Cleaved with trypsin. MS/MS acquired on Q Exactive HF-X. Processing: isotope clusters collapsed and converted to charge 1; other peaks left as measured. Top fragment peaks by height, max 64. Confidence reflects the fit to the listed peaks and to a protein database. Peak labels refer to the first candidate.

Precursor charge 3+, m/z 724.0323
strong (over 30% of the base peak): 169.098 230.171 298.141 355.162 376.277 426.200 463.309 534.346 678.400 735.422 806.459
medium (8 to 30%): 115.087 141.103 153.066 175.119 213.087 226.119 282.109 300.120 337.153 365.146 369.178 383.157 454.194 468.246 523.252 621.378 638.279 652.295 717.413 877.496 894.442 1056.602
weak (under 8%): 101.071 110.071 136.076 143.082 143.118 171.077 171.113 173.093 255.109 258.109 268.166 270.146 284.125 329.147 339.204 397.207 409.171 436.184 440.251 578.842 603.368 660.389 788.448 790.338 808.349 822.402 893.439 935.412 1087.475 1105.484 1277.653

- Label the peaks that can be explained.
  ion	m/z
y1 +K(+229.16)	376.277
y2 +S	463.309
y3 +A	534.346
y4 +S	621.378
y5 +G	678.400
y6 +G	735.422
y7 +A	806.459
y8 +A	877.496
y12	1277.653
b2 +VA	171.113
b3 +P	268.166
b4 +A	339.204
b5 +E	468.246
b8 +PQE	822.402
b9 +A	893.439
y4-H2O	603.368
y5-H2O	660.389
y6-H2O	717.413
y7-H2O	788.448
a2	143.118
a5	440.251
internal-AA-CO	115.087
internal-AP-CO	141.103
internal-AA	143.082
internal-AP	169.098
internal-TA	173.093
internal-PD	213.087
internal-PQ	226.119
internal-QE	258.109
internal-PDS-H2O	282.109
internal-APD	284.125
internal-PAE	298.141
internal-PDS	300.120
internal-QEA	329.147
internal-EPQ-H2O	337.153
internal-EPQ	355.162
internal-APAE	369.178
internal-AEPQ	426.200
internal-PAEPQ	523.252
internal-PQEAPD	638.279
internal-PAEPQE	652.295
Q immonium	101.071
intact tag	230.171

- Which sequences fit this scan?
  {"VAPAEPQEAPDSTAAGGSASK(+229.16)": "99%"}

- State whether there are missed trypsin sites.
  Missed cleavages: none.